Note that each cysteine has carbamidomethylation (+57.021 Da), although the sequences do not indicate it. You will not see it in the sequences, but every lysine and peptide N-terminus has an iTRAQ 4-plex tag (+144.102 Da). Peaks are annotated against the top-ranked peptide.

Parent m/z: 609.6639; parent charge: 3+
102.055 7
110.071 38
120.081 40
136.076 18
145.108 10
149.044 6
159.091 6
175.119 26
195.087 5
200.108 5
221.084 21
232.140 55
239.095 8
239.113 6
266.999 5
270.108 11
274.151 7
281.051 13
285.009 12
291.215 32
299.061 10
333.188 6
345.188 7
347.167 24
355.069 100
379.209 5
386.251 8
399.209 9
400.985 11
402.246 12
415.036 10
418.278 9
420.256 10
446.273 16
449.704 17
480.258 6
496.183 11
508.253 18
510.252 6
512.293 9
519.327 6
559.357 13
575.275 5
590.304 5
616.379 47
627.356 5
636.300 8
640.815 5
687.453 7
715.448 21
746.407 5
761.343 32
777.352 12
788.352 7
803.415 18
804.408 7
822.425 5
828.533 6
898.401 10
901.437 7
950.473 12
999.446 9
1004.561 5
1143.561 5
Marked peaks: 175.119 is y1 | 347.167 is y3 | 575.275 is y5 | 761.343 is y7 | 898.401 is y8 | 449.704 is y8²⁺ | 999.446 is y9 | 232.140 is b1 | 333.188 is b2 | 446.273 is b3 | 559.357 is b4 | 616.379 is b5 | 715.448 is b6 | 828.533 is b7 | 418.278 is a3 | 687.453 is a6 | 102.055 is imm(E) | 110.071 is imm(H) | 145.108 is cleaved tag
Match: STLLGVLTHGELDN(deam)GR
Confidence in the match: 0.99
PTMs: deamidation on N14 | Precursor error: +2.3 ppm | Matched intensity: 40% | Cleavages seen: 12 of 15 | Protein match: GTP-binding protein 1 (Gtpbp1, O08582) | Residues the ladder does not order: G10-E11, L12-D13, N14-G15

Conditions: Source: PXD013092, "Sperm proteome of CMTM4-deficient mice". The sample was taken from Mus musculus. Conditions of this sample: material: sperm; itraq mix: Cmtm4 knockout and wild type. Peptides were produced with trypsin as the protease. The measurements were made on Q Exactive.